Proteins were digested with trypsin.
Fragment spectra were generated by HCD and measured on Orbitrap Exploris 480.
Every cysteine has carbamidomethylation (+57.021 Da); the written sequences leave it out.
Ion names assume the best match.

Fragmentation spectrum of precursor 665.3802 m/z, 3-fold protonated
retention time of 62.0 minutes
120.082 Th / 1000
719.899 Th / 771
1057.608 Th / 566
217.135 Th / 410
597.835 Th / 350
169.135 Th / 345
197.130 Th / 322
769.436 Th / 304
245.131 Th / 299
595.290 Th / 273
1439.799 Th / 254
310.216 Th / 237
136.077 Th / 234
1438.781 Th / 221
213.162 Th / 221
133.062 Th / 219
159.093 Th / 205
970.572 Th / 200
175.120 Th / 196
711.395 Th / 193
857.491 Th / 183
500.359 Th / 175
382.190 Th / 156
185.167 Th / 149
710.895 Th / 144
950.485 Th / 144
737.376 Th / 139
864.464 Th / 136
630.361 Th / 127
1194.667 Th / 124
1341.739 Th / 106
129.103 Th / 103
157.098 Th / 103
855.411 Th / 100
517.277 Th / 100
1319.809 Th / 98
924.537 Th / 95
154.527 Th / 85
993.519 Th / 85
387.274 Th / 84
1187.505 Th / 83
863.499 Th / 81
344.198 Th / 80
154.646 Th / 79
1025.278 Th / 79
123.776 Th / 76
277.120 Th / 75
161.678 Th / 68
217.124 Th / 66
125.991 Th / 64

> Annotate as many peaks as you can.
120.082 imm. F | 169.135 internal-PV-CO | 175.120 y1 | 185.167 internal-VL-CO | 197.130 internal-PV | 213.162 internal-VL | 217.135 a2 | 245.131 b2 | 310.216 internal-PVL | 344.198 b3 | 382.190 internal-PFH | 387.274 y3 | 500.359 y4 | 597.835 y10²⁺ | 710.895 y12-H2O²⁺ | 711.395 y12-H2O²⁺+i | 719.899 y12²⁺ | 769.436 y13²⁺ | 857.491 y7 | 970.572 y8 | 1057.608 y9 | 1194.667 y10 | 1341.739 y11 | 1438.781 y12

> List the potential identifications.
#1 FPVLVPFHSLNQDLLVR (99%)

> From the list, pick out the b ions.
b2 and b3.